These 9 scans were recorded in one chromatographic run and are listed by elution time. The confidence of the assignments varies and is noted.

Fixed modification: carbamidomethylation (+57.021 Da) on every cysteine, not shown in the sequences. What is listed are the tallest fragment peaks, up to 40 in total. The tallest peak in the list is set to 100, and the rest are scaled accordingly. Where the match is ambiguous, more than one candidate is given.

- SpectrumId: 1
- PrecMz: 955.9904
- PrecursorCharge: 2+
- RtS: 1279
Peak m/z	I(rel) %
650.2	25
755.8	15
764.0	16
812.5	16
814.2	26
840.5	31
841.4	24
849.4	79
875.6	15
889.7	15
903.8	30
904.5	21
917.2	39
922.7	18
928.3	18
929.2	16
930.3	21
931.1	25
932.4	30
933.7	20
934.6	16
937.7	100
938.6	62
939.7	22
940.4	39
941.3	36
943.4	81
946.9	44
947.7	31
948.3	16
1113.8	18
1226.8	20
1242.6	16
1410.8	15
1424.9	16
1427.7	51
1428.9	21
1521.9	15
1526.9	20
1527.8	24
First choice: NVAVVSNNNSATHNVLEK via the M+1 peak, high, 90%
Matched intensity: 27% | Order not shown by the fragments: N1-V2, A3-V4, S6-N7, N8-A11, T12-V15, L16-K18
Labelled peaks:
y7	840.5
y11	1226.8
y13	1427.7
y14	1526.9
y14^2+	764.0
y16^2+	849.4
b15	1521.9
y17-18^2+	889.7
parent-18^2+	946.9
y14 isotope	1527.8

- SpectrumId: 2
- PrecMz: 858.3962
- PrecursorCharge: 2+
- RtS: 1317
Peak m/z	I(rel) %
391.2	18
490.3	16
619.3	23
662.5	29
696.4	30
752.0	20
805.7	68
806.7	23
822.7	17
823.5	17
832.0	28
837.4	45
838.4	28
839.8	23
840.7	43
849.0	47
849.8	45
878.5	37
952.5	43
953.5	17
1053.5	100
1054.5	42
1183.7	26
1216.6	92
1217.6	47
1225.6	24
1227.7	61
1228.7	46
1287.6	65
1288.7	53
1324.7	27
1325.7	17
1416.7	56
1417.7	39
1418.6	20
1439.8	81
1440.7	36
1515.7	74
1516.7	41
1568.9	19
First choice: AKVEAYTDSMEVDEK via the M+1 peak, very high, 99%
Matched intensity: 72% | Order not shown by the fragments: S9-M10
Labelled peaks:
y3	391.2
y4	490.3
y5	619.3
y7	837.4
y8	952.5
y9	1053.5
y10	1216.6
y11	1287.6
y12	1416.7
y13	1515.7
y14^2+	822.7
b6	662.5
b8	878.5
b11	1225.6
b12	1324.7
b13	1439.8
b14	1568.9
parent-18^2+	849.0
y7 isotope	838.4
y8 isotope	953.5
y9 isotope	1054.5
y10 isotope	1217.6
y11 isotope	1288.7
b12 isotope	1325.7
y12 isotope	1417.7
b13 isotope	1440.7
y13 isotope	1516.7

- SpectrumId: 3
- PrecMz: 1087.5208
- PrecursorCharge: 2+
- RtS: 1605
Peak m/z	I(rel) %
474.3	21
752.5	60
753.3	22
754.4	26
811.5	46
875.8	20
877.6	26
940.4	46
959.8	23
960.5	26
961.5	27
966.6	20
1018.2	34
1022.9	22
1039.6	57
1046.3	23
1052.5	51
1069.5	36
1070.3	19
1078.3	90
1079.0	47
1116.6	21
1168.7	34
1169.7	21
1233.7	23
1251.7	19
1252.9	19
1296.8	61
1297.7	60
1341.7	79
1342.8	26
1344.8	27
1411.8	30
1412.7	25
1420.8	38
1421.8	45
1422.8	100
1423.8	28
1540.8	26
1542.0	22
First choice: ELYQVEDKEVESSYIGER via the M+1 peak, very high, 99%
Matched intensity: 49% | Order not shown by the fragments: L2-V5, S12-Y14, I15-R18
Labelled peaks:
y4	474.3
y7	811.5
y8	940.4
y9	1039.6
y10	1168.7
y11	1296.8
y12	1411.8
y13	1540.8
y17^2+	1022.9
b7	877.6
b10	1233.7
b9-18	1116.6
b11-18	1344.8
parent-18^2+	1078.3
parent-17^2+	1079.0
y10 isotope	1169.7
y11 isotope	1297.7
y12 isotope	1412.7
y13 isotope	1542.0

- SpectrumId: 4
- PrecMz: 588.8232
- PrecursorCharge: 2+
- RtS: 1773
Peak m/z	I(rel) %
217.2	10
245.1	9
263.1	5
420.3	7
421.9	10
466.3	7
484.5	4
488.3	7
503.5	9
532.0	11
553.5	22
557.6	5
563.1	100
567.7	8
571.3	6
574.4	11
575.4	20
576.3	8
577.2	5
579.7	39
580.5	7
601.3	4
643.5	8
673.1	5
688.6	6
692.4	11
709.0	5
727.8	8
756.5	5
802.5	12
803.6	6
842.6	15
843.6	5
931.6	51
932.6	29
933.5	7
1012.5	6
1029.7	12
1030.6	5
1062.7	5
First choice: IMENLSELVK via the M+1 peak, very high, 99%
Matched intensity: 45% | Order not shown by the fragments: N4-L5, S6-V9
Labelled peaks:
y5	575.4
y7	802.5
y8	931.6
y8^2+	466.3
y9	1062.7
y9^2+	532.0
b2	245.1
b5	601.3
b9	1029.7
b9-17	1012.5
a2	217.2
parent-18^2+	579.7
y5 isotope	576.3
y7 isotope	803.6
y8 isotope	932.6
b9 isotope	1030.6

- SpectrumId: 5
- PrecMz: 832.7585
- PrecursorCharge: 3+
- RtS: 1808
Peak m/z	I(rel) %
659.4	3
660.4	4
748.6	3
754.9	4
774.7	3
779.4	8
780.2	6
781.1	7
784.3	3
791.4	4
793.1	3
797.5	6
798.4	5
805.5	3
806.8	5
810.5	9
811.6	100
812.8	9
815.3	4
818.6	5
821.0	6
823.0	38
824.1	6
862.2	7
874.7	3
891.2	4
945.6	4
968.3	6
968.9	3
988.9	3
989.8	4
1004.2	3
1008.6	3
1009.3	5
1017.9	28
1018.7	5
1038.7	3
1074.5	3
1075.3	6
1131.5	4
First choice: FSNIGGVVHTHSQWATIWAQAGK via the M+1 peak, high, 90%
Matched intensity: 41% | Order not shown by the fragments: F1-I4, G5-W14, T16-I17, W18-K23
Labelled peaks:
y6	660.4
y9	945.6
y19^2+	1017.9
b15^2+	811.6

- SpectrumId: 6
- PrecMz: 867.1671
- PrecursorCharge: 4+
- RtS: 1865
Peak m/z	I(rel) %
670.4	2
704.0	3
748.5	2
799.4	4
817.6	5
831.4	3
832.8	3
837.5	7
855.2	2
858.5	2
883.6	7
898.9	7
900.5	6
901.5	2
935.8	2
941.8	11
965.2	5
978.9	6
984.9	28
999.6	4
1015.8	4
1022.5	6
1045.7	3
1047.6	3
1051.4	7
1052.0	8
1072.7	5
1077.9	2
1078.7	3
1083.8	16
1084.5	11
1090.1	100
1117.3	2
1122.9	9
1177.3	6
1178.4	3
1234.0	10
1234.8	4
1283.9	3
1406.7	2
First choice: VVDSLEEAIDHINTYGSGHTDVIVTEDEAHAK via the M+1 peak, very high, 98%
Matched intensity: 29% | Order not shown by the fragments: V2-L5, E7-I12, T14-G16, S17-V22, D27-K32
Labelled peaks:
y6	670.4
y7	799.4
y8	900.5
y9	999.6
y16^2+	855.2
y19^2+	1015.8
y20^2+	1072.7
y26^3+	941.8
y27^3+	984.9
y31^3+	1122.9
b22^2+	1177.3
b23^2+	1234.0
y8 isotope	901.5

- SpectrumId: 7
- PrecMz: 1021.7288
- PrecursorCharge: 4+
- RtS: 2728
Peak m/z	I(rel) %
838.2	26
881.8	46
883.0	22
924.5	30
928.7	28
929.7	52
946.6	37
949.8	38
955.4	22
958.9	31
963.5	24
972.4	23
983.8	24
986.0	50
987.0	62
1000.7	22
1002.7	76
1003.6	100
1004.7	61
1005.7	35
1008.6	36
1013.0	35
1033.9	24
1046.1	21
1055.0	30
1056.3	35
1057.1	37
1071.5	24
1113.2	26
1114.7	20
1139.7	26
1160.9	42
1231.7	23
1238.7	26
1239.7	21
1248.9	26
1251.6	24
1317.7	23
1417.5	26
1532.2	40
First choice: DEALENFSSSLDDYTGLLSDFSSENNPMPASFIIQ(+0.98)VK via the M+2 peak, very low, 25%; else DEALENFSSSLDDYTGLLSDFSSENN(+0.98)PMPASFIIQVK via the M+2 peak, very low, 25%; else DEALENFSSSLDDYTGLLSDFSSEN(+0.98)NPMPASFIIQVK via the M+2 peak, very low, 20%; else DEALENFSSSLDDYTGLLSDFSSENNPMPASFIIQVK via the M+3 peak, very low, 15%
Labelled peaks for the leading candidate:
y9	1003.6
y11	1231.7
y17^2+	955.4
y18^2+	1013.0
y19^2+	1056.3
y20^2+	1113.2
y23^2+	1248.9
b18^2+	986.0
b21^2+	1160.9
b23-18^2+	1238.7
y9 isotope	1004.7

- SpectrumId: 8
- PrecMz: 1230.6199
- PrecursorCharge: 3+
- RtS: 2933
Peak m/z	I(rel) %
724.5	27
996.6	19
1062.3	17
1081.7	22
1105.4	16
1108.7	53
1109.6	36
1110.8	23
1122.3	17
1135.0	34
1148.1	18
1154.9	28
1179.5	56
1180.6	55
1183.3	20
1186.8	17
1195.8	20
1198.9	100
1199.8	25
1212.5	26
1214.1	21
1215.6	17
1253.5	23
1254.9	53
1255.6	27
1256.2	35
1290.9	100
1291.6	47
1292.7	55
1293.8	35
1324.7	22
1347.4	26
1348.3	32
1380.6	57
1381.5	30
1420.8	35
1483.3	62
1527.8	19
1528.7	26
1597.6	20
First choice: VMPDPQTILLALQN(+0.98)GEVDLLFGADGDQIDLDSFK via the M+1 peak, low, 45%; else VMPDPQTILLALQNGEVDLLFGADGDQ(+0.98)IDLDSFK via the M+1 peak, very low, 15%
Labelled peaks for the leading candidate:
y6	724.5
y13	1380.6
y14	1527.8
y21^2+	1135.0
y22^2+	1198.9
y23^2+	1255.6
y24^2+	1290.9
b10	1108.7
b11	1179.5
b12	1292.7
b13	1420.8
b20^2+	1081.7
b28^2+	1483.3
b30^2+	1597.6
b10 isotope	1109.6
b12 isotope	1293.8
y13 isotope	1381.5

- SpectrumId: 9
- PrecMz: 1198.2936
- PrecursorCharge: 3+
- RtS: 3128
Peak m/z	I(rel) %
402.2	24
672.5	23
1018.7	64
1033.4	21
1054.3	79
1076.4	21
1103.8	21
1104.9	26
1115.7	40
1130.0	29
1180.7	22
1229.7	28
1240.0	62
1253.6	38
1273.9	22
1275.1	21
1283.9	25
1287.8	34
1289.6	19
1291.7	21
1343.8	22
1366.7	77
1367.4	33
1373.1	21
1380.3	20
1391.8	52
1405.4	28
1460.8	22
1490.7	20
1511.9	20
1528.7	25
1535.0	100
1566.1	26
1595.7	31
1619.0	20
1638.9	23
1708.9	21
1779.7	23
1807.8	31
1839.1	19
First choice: IAGNFYQQEMAIITGAVEVAVVDVQCIFPALPK via the M+1 peak, low, 60%
Labelled peaks:
y6	672.5
y11	1287.8
y29^2+	1619.0
b11	1253.6
b12	1366.7
b16	1708.9
b19^2+	1018.7
b20^2+	1054.3
b21^2+	1103.8
b27^2+	1460.8
y15-17	1638.9
y21-18^2+	1104.9

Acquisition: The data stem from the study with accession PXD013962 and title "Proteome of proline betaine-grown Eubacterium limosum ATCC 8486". The analysed material came from Eubacterium limosum. The study asks which enzymes let the human gut acetogen Eubacterium limosum demethylate proline betaine to N-methyl proline. Cells grown on defined medium with proline betaine were profiled by proteomics, and the proteomes were compared with lactate-grown cells to find the proline betaine:tetrahydrofolate methyltransferase system. Sample conditions: strain: ATCC 8486; material: cells; medium: defined medium with 50 mM proline betaine; treatment: growth substrate proline betaine. Protease: trypsin. The experiment used Orbitrap Fusion as its mass spectrometer. Fragment m/z values are accurate only to about 0.5.